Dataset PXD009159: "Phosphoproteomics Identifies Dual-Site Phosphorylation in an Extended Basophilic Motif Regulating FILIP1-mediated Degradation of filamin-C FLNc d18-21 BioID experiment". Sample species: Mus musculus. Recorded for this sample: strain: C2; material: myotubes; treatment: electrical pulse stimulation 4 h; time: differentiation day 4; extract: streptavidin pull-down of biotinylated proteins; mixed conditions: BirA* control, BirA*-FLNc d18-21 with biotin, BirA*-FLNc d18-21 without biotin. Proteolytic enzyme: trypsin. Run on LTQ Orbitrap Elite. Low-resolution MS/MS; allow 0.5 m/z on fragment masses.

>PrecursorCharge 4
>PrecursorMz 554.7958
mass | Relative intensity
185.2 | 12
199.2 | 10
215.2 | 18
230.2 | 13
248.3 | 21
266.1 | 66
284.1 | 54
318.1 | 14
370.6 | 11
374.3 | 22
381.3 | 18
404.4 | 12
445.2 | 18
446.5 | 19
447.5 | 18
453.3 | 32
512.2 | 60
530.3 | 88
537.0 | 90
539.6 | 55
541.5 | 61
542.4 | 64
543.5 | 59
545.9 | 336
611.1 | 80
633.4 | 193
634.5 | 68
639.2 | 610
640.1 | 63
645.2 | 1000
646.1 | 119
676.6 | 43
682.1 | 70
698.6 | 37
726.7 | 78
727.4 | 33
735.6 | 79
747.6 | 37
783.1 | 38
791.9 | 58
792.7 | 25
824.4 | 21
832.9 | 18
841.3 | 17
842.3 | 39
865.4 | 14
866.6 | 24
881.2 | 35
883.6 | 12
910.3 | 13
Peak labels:
* 284.1 = y(2)
* 747.6 = y(6)
* 611.1 = y(11)++
* 735.6 = b(14)++
* 791.9 = b(15)++
* 645.2 = b(18)+++
* 727.4 = b(7)-NH3
* 639.2 = b(18)-H2O+++
Best candidate: ATNK[Label:13C(6)15N(2)]YGTDHTSATLIVK[Label:13C(6)15N(2)]DEK[Label:13C(6)15N(2)]
P(correct): 70%
Competing matches: another sequence or form (30%)
Neutral mass: 2215.154 Da